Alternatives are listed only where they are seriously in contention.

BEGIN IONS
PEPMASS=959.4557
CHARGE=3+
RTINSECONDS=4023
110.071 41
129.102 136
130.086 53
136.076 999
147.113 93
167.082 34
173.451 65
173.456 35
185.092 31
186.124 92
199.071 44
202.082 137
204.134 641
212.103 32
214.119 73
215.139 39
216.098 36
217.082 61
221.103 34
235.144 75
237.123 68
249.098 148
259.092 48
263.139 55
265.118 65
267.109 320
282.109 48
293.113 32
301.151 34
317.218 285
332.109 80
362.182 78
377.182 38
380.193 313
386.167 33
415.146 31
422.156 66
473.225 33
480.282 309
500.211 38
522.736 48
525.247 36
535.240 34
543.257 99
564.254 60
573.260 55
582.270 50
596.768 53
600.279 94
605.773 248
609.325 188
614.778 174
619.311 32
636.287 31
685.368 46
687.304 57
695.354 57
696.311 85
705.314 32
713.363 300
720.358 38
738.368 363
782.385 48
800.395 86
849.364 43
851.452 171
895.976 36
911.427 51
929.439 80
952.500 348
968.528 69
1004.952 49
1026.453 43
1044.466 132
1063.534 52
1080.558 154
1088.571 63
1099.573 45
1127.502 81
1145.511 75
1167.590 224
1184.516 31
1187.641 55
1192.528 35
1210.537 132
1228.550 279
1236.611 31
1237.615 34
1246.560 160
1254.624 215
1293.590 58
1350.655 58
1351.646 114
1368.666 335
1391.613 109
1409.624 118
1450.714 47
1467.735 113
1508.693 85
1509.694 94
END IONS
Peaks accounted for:
y1 +K	147.11
y2 +G	204.13
y3 +I	317.22
y4 +Y	480.28
y5 +E	609.33
y6 +E	738.37
y7 +I	851.45
y8 +T	952.50
y9 +Q	1080.56
y10 +S	1167.59
y11 +S	1254.62
y12 +N	1368.67
y13 +V	1467.74
b2 +EH	267.11
b3 +I	380.19
b4 +Y	543.26
b5 +G	600.28
b6 +L	713.36
b7 +S	800.40
b8 +E	929.44
b9 +D	1044.47
b9++	522.74
b10 +T	1145.51
b10++	573.26
b11 +T	1246.56
b12 +Y	1409.62
b12++	705.31
b13 +V	1508.69
y1-H2O	129.10
y1-NH3	130.09
y2-H2O	186.12
y6-H2O	720.36
y9-NH3	1063.53
y11-H2O	1236.61
y12-H2O	1350.66
y12-NH3	1351.65
y13-NH3	1450.71
b2-H2O	249.10
b3-H2O	362.18
b4-H2O	525.25
b5-H2O	582.27
b6-H2O	695.35
b7-H2O	782.39
b8-H2O	911.43
b9-H2O	1026.45
b10-H2O	1127.50
b10-H2O++	564.25
b11-H2O	1228.55
b11-H2O++	614.78
b12-H2O	1391.61
b12-H2O++	696.31
b18-NH3++	1004.95
a6	685.37
SE-H2O internal	199.07
NS internal	202.08
VN internal	214.12
TI internal	215.14
SQ internal	216.10
SE internal	217.08
YV-CO internal	235.14
TY-CO internal	237.12
EE internal	259.09
YV internal	263.14
TY internal	265.12
EY internal	293.11
VNS internal	301.15
SED internal	332.11
YVN internal	377.18
EEY internal	422.16
TIEE internal	473.23
IEEY internal	535.24
H immonium	110.07
Y immonium	136.08
y11-H2O M+1	1237.62
b13 M+1	1509.69
Candidates, best first:
1. EHIYGLSEDTTYVNSSQTIEEYIGK	99%
Formula: C126H190N30O47
Calculated monoisotopic mass: 2875.3400 Da
Precursor error: +1.8 ppm
Explained intensity: 88%
Bonds covered: 23 of 24
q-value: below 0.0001
From protein: Ribonucleotide reductase of class III (Anaerobic), large subunit (nrdD, A0AA86AIQ1)
Taxon: Sulfurospirillum multivorans
Neutral mass: 2875.345 Da
Stretches of unproven order: E1-H2

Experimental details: The study's record names Sulfurospirillum multivorans and Sulfurospirillum cavolei NBRC 109482. Experimental condition: material: cells; extract: crude extract, short SDS gel cleanup. The proteins underwent trypsin digestion. Fragmentation was carried out by HCD, with Orbitrap Fusion as the instrument.